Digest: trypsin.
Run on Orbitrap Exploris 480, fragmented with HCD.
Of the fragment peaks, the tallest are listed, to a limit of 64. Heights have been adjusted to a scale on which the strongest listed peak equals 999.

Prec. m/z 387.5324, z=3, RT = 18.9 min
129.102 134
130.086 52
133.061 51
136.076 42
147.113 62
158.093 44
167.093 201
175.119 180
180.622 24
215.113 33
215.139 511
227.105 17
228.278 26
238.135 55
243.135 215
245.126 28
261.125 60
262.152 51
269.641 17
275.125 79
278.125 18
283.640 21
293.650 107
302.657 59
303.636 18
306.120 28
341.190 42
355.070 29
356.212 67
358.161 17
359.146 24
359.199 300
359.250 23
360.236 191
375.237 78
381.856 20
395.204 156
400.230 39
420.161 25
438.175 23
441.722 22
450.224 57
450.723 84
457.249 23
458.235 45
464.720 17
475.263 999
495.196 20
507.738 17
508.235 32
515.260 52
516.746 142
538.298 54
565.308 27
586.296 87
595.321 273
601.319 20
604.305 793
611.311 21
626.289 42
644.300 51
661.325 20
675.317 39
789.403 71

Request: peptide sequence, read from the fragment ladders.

Neutral precursor mass: 1159.575 Da, from m/z 387.5324 at charge 3+.

The y ions, taken from the C-terminus, build up from water plus a proton (19.018):
y1 175.119: +156.101 = R
y2 262.152: +87.033 = S
y3 375.237: +113.085 = L/I
y4 538.298: +163.061 = Y
y5 595.321: +57.023 = G
y6 789.403: +194.082 = H(+57.02)
Remaining mass between the last y ion and MH+: 371.18 = a gap, left open

Sequence with mass gaps: [371.18]H(cam)GYLSR. Read L as L or I.

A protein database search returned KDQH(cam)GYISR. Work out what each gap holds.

KDQ weighs 371.180, for the gap of 371.18.
Whole peptide: calculated 1159.573 Da, measured 1159.575.

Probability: 0.90
Peak identities:
imm. Y 136.076
y1-NH3 158.093
y1 175.119
b2-NH3 227.105
y2-NH3 245.126
y2 262.152
b4-NH3(2+) 275.125
b4(2+) 283.640
b5-NH3(2+) 303.636
y3 375.237
parent-NH3(3+) 381.856
y6(2+) 395.204
internal DQH(cam) 438.175
b7(2+) 450.224
y7-NH3(2+) 450.723
internal DQH(cam)G 495.196
y8-H2O(2+) 507.738
y8-NH3(2+) 508.235
y8(2+) 516.746
y4 538.298
y5 595.321
y6 789.403